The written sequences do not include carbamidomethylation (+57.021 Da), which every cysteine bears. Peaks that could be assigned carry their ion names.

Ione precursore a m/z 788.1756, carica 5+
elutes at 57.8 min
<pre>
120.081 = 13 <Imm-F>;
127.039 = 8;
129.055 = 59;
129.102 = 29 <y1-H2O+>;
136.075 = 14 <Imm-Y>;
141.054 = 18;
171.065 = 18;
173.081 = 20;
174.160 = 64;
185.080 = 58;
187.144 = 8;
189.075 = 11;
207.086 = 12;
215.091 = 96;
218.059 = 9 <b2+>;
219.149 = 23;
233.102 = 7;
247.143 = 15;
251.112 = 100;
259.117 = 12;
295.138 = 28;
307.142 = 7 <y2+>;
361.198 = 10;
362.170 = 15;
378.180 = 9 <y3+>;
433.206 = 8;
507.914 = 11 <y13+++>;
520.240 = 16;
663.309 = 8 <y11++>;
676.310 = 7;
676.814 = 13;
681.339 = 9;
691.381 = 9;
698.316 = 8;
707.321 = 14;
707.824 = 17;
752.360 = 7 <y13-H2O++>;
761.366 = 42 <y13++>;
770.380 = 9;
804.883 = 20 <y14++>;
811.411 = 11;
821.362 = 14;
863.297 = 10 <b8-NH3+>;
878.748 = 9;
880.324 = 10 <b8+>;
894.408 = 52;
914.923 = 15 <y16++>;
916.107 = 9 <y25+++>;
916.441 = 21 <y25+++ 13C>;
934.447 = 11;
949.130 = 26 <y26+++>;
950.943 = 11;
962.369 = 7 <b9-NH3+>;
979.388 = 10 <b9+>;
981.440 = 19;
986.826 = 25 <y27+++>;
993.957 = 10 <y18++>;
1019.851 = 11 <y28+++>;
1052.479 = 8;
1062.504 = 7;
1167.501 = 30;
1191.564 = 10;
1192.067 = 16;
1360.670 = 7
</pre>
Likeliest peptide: GCDSFNAQVIVLNHPGQISAGYSPVLDCHTAHIACK 0.90
Elemental formula: C169H262N50O53S3
Theoretical neutral mass: 3935.8505 Da
Precursor mass error: -2.3 ppm
Bond coverage: 12 of 35
Observed mass: 3935.842 Da

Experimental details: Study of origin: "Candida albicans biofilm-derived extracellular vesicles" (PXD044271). Material from Candida albicans was analysed. Digestion was done with trypsin. The mass spectrometer was Q Exactive HF.